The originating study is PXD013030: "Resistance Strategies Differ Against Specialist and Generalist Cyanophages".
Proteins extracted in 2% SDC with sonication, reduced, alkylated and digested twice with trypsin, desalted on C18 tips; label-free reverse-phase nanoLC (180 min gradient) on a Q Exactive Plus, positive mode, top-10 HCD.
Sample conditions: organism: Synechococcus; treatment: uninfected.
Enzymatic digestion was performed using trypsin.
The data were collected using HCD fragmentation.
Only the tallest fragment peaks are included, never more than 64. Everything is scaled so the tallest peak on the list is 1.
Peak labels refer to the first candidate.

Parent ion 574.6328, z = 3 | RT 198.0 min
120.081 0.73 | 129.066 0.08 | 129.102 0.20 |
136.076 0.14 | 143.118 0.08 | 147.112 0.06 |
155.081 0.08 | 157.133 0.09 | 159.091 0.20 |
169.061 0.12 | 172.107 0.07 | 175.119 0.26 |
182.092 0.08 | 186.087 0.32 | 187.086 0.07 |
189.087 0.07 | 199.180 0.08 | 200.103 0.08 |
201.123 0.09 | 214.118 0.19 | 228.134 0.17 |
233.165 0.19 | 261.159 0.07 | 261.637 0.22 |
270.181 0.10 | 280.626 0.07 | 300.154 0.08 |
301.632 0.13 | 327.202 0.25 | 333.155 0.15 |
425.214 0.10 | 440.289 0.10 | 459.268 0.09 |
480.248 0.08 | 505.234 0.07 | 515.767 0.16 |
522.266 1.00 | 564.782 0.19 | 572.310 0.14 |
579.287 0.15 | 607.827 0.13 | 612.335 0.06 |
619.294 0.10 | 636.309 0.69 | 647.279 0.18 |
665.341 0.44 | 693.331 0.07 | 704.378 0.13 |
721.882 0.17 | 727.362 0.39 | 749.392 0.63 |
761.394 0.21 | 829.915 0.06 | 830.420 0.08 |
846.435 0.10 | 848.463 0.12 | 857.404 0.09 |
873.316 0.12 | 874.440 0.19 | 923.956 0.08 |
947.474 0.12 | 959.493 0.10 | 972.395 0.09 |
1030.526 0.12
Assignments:
175.119  y1
425.214  y3
522.266  y4
261.637  y4++
636.309  y5
749.392  y6
848.463  y7
214.118  b2
327.202  b3
440.289  b4
612.335  b6
727.362  b7
129.102  a1
228.134  int. LN
120.081  immonium F
136.076  immonium Y
Suggested sequence: (cam)-VGLLGDDFVLNPSYR
ID confidence: 0.70
Other contenders: other (0.30)
Measured neutral mass: 1720.877 Da